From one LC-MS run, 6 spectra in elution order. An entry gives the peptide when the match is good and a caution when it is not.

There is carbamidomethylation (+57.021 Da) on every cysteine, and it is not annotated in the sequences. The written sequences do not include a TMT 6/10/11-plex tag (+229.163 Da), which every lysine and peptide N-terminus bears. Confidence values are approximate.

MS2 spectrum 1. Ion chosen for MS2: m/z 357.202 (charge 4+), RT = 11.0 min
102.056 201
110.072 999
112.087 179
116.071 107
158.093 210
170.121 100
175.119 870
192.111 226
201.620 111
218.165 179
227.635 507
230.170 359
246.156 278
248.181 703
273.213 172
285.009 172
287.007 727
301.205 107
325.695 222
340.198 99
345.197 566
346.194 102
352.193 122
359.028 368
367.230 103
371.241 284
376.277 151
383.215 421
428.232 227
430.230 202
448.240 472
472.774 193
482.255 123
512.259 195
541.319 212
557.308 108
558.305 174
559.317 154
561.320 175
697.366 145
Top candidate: unidentified
Neutral mass: 1424.779 Da

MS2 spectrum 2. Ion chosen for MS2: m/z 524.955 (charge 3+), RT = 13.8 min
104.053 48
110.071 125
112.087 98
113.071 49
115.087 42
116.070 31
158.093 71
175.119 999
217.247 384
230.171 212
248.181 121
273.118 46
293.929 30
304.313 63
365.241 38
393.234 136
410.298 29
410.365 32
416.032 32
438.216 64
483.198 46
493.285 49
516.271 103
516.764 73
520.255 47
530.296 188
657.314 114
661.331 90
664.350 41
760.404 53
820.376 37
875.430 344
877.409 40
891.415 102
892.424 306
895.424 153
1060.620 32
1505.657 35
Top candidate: unassigned
Neutral mass: 1571.843 Da

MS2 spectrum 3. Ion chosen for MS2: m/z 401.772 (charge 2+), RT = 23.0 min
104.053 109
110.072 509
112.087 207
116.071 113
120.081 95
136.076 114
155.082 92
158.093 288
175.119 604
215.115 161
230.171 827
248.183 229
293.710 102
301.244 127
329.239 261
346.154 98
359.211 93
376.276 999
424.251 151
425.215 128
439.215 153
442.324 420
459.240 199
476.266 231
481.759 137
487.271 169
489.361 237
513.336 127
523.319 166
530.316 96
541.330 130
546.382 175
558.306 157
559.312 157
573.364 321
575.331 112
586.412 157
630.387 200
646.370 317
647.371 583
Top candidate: no confident match
Neutral mass: 801.529 Da

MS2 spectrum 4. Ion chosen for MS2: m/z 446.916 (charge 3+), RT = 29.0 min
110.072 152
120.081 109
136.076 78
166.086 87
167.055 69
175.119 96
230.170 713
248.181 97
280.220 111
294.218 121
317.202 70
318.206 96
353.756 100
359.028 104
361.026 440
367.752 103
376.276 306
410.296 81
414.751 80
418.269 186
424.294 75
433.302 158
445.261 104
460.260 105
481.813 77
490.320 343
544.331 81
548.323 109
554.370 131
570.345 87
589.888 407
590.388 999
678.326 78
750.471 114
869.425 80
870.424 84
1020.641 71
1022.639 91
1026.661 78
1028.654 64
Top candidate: none found
Neutral mass: 1337.726 Da

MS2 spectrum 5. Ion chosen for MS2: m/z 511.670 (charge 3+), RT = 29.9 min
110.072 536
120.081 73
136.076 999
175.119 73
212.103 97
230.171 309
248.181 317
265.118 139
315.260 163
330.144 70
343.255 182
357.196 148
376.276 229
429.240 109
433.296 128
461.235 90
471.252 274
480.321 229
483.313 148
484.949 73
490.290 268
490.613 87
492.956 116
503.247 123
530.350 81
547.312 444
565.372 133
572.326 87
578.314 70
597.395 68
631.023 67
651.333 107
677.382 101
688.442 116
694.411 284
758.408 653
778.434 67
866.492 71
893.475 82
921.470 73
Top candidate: IM[Oxidation]GPRKK
Assignment confidence: 45%
Neutral mass: 1531.988 Da
Ion assignments:
whole tag	230.171
a1	315.260
b1	343.255
y1	376.276
b3-CH4SO	483.313
b2	490.290
b3	547.312

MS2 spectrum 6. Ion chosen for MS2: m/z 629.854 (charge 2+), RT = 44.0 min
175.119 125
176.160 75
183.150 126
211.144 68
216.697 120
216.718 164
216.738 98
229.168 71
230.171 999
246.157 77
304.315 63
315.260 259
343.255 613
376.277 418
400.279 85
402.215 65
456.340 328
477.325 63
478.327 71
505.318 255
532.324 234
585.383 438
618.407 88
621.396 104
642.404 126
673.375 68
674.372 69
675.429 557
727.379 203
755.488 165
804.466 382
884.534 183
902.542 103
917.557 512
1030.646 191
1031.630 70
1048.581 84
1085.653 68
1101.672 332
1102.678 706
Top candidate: GLPDDIPFR
Assignment confidence: 40%
Neutral mass: 1257.693 Da
Ion assignments:
y1	175.119
whole tag	230.171
b2	400.279
y3-NH3	402.215
y4	532.324
b5	727.379
Likely interfering peptide: LLEGIEK (2+), giving y1 376.277, b2 456.340, y2 505.318, b3 585.383, y3 618.407, b4 642.404, y4 675.429, b5 755.488, y5 804.466, b6 884.534, y6 917.557

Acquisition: The biological material was derived from Rattus norvegicus. Adenohypophysis lysed in 8 M urea, reduced, alkylated, trypsin digested, TMT labelled, high-pH reverse-phase fractionated, IMAC phosphopeptide enrichment; EASY-nLC 1200 nanoLC coupled to Q Exactive HF-X, DDA, MaxQuant. Sample conditions: material: adenohypophysis; multiplexed conditions: negative control and GnRH (gonadorelin) treated. Digestion was done with trypsin. Fragmentation type: HCD.